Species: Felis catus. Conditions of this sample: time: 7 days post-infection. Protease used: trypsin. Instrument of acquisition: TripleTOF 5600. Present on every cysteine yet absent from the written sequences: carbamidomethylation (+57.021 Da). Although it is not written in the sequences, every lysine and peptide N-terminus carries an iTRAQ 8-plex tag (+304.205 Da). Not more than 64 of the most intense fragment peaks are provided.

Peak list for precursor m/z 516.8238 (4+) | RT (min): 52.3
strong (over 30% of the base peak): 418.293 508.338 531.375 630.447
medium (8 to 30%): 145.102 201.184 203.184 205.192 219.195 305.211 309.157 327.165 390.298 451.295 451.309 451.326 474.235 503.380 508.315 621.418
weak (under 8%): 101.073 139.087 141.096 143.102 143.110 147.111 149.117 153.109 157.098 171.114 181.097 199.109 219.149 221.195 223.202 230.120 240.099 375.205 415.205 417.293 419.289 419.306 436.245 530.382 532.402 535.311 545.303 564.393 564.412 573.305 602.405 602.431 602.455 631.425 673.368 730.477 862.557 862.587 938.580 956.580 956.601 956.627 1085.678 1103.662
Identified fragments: 451.309 is y1 +K, 508.338 is y2 +G, 621.418 is y3 +I, 862.557 is y6 +GAI, 418.293 is b1 +I, 531.375 is b2 +L, 630.447 is b3 +V, 956.601 is b6 +PTQ, 1103.662 is b7 +F, 938.580 is b6-18, 390.298 is a1, 503.380 is a2, 602.455 is a3, 327.165 is internal PTQ, 305.211 is cleaved tag
Candidate: ILVPTQFVGAIIGK
Estimated confidence: leaning
Next best: LLVPTQFVGAIIGK - doubtful
The I/L forms fit the peaks equally well.
Neutral mass: 2063.266 Da